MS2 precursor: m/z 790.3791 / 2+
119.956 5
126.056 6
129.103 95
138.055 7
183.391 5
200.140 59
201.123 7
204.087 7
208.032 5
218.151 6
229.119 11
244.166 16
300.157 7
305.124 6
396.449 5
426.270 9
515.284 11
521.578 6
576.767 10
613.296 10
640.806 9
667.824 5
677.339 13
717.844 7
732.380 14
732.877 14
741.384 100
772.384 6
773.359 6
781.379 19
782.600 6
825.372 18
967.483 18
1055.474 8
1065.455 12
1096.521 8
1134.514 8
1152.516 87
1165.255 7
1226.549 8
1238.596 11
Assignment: EVAKPTEPDEHEAK, 0.90
Molecular formula: C67H106N18O26
Mass error: -5.6 ppm
Explained intensity: 57%
Backbone bonds with an ion: 8 of 13
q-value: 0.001
Residues the ladder does not order: E1-V2, T6-E7, P8-D9, H11-E12, A13-K14
Annotated peaks: 129.103 (y1-H2O), 200.140 (y2-H2O), 201.123 (a2), 218.151 (y2), 229.119 (b2), 300.157 (b3), 576.767 (y10++), 613.296 (y5), 640.806 (y11++), 667.824 (y12-NH3++), 781.379 (p-H2O++), 825.372 (y7), 967.483 (b9), 1055.474 (y9), 1096.521 (b10), 1134.514 (y10-H2O), 1152.516 (y10)

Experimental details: Organisms in this study: Homo sapiens and Mus musculus. Peptides were produced with trypsin as the protease. The spectra were recorded on Q Exactive.